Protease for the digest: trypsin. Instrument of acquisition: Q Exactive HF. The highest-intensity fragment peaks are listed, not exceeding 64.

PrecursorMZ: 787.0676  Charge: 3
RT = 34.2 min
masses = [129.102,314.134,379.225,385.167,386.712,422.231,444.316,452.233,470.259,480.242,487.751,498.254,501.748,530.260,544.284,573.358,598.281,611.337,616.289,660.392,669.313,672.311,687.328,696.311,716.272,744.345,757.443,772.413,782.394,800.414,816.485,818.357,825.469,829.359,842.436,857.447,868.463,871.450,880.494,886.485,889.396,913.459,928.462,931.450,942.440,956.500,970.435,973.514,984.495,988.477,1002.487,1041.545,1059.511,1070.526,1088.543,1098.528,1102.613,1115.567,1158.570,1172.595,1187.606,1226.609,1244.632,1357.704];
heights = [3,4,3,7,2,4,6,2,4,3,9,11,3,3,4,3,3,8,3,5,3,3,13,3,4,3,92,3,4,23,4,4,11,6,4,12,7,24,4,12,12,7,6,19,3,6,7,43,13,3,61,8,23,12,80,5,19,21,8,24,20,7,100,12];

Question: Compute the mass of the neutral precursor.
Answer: First m/z − 1.00728, then × 3: 2358.181 Da.

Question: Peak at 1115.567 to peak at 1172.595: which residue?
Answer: Subtraction gives 57.028, which matches the residue mass of glycine (G) (57.021).

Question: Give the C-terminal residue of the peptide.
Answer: The residue is lysine (K).

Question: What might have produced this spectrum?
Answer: KDDKEAIMAIGVDSEPSEALLK, probability 90%

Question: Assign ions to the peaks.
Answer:
y4: 444.316
y5: 573.358
y6: 660.392
y7: 757.443
y7(2+): 379.225
y8: 886.485
y9: 973.514
y10: 1088.543
y11: 1187.606
y12: 1244.632
y13: 1357.704
b5: 616.289
b6: 687.328
b7: 800.414
b8: 931.450
b9: 1002.487
b9(2+): 501.748
b10: 1115.567
b11: 1172.595
y1-H2O: 129.102
y10-H2O: 1070.526
y12-H2O: 1226.609
y18-NH3(2+): 928.462
b5-H2O: 598.281
b6-H2O: 669.313
b7-H2O: 782.394
b21-NH3(2+): 1098.528
a7: 772.413
internal SEP: 314.134
internal PSEA: 385.167
internal PSEAL: 498.254
internal PSEALL: 611.337

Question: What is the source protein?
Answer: phosphoglycerate dehydrogenase (A6XGS4, Polytomella parva), residues 152 to 173.

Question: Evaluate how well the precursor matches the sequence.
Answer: A theoretical m/z of 787.0736 puts the error at -7.6 ppm.

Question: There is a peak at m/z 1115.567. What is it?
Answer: Identity of m/z 1115.567: b10 - the first 10 residues (KDDKEAIMAI), charge 1+.